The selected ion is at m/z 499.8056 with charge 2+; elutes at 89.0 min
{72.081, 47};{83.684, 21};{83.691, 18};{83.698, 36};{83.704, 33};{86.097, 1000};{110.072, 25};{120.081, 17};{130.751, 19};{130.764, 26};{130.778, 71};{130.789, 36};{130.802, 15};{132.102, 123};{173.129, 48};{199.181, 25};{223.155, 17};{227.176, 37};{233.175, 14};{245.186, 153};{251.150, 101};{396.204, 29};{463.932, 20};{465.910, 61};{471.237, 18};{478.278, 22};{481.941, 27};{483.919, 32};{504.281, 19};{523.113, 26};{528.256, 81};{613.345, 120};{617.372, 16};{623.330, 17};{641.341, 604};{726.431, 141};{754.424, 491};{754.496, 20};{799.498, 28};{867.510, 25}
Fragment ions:
* 132.102 = y1
* 245.186 = y2
* 251.150 = b2
* 471.237 = b4
* 528.256 = b5
* 641.341 = b6
* 754.424 = b7
* 867.510 = b8
* 227.176 = y2-H2O
* 396.204 = b3-H2O
* 623.330 = b6-H2O
* 223.155 = a2
* 613.345 = a6
* 726.431 = a7
* 86.097 = imm. L/I
* 110.072 = imm. H
Best hit: HLYGGIILL
Confidence in the match: firm, 98%
Other contenders: none in contention
Modified residues: none
Chemical formula: C49H79N11O11
Calculated monoisotopic mass: 997.5961 Da
Matched intensity: 81%
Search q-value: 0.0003

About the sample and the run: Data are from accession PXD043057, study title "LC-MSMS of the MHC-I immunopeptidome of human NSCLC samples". The sample was sourced from Homo sapiens. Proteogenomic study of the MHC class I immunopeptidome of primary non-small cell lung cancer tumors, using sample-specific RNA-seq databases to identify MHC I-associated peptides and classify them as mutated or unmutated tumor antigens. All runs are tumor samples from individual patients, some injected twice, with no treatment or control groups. The sample: material: lung tumor tissue; clinical group: non-small cell lung carcinoma; extract: MHC class I immunoprecipitation (W6/32), eluted peptides. Undigested sample; no protease applied. For these measurements the instrument was orbitrap.